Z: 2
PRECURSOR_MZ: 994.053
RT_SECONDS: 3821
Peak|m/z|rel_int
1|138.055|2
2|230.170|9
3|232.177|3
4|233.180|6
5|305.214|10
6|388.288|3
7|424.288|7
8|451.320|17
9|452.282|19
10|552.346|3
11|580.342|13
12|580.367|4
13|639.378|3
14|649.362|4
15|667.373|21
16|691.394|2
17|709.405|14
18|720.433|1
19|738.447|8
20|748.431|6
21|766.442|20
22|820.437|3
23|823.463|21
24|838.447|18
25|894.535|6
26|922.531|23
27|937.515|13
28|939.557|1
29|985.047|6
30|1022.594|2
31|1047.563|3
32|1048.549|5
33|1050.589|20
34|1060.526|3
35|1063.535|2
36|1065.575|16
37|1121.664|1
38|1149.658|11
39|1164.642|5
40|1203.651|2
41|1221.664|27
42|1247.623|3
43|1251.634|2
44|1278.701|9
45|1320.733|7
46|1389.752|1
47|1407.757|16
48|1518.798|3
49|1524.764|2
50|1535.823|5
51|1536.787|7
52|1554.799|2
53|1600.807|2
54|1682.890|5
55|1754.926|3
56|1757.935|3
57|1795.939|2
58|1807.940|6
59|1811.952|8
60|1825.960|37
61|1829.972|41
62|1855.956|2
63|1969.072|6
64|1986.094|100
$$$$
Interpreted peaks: 451.320 = y1 | 580.367 = y2 | 709.405 = y3 | 838.447 = y4 | 937.515 = y5 | 1065.575 = y6 | 1164.642 = y7 | 1221.664 = y8 | 1320.733 = y9 | 1535.823 = y11 | 452.282 = b1 | 580.342 = b2 | 667.373 = b3 | 766.442 = b4 | 823.463 = b5 | 922.531 = b6 | 1050.589 = b7 | 1149.658 = b8 | 1278.701 = b9 | 1536.787 = b11 | 691.394 = y3-18 | 820.437 = y4-18 | 1047.563 = y6-18 | 1048.549 = y6-17 | 1203.651 = y8-18 | 649.362 = b3-18 | 748.431 = b4-18 | 424.288 = a1 | 552.346 = a2 | 639.378 = a3 | 738.447 = a4 | 894.535 = a6 | 1022.594 = a7 | 1121.664 = a8 | 985.047 = precursor-18^2+ | 305.214 = tag ion
Likeliest peptide: [+304.2071]-FQSVGVQVEEEK[+304.2071] - almost certain, 99%
Molecular formula: C76[13C]14H145N17[15N]4O28
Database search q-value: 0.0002
Measured neutral mass: 1986.091 Da
Order taken from the database: none

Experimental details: Species sampled: Rattus norvegicus. Experimental condition: material: hippocampus; time: aged (70 weeks old at start); tmt mix: ethanol gavage and water gavage rats; fraction: 24. enzyme=trypsin. Spectra were acquired on Q Exactive HF.